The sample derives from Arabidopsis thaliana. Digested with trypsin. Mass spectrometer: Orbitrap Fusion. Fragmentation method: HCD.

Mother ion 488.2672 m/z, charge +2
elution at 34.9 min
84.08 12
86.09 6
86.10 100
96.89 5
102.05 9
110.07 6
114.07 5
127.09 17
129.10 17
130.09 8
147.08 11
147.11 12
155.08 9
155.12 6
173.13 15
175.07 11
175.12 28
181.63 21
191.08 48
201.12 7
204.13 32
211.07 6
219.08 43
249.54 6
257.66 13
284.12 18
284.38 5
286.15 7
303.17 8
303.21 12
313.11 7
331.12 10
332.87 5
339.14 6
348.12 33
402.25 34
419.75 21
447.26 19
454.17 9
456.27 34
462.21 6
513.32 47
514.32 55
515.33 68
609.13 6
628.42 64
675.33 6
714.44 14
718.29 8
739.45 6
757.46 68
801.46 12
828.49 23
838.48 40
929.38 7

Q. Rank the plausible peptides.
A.
#1 M(ox)AEILVQR, probability 99%

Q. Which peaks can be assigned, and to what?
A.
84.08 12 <unknown>
86.09 6 <unknown>
86.10 100 <L/I immonium>
96.89 5 <unknown>
102.05 9 <E immonium>
110.07 6 <unknown>
114.07 5 <unknown>
127.09 17 <unknown>
129.10 17 <unknown>
130.09 8 <unknown>
147.08 11 <unknown>
147.11 12 <unknown>
155.08 9 <b2-64>
155.12 6 <unknown>
173.13 15 <unknown>
175.07 11 <unknown>
175.12 28 <y1>
181.63 21 <unknown>
191.08 48 <a2>
201.12 7 <unknown>
204.13 32 <unknown>
211.07 6 <unknown>
219.08 43 <b2>
249.54 6 <unknown>
257.66 13 <unknown>
284.12 18 <b3-64>
284.38 5 <unknown>
286.15 7 <y2-17>
303.17 8 <y2>
303.21 12 <unknown>
313.11 7 <unknown>
331.12 10 <unknown>
332.87 5 <unknown>
339.14 6 <unknown>
348.12 33 <b3>
402.25 34 <y3>
419.75 21 <unknown>
447.26 19 <unknown>
454.17 9 <unknown>
456.27 34 <precursor-64(2+)>
462.21 6 <unknown>
513.32 47 <unknown>
514.32 55 <unknown>
515.33 68 <y4>
609.13 6 <unknown>
628.42 64 <y5>
675.33 6 <unknown>
714.44 14 <unknown>
718.29 8 <unknown>
739.45 6 <y6-18>
757.46 68 <y6>
801.46 12 <unknown>
828.49 23 <y7>
838.48 40 <unknown>
929.38 7 <unknown>

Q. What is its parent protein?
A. Protein VAC14 homolog (VAC14, Q9ZU97), residues 256 to 263; it is shared, with other genes numbering 3.

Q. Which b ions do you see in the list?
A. b2 and b3.

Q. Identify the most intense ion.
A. What appears at m/z 86.10 is L/I immonium, namely the immonium ion of leucine or isoleucine.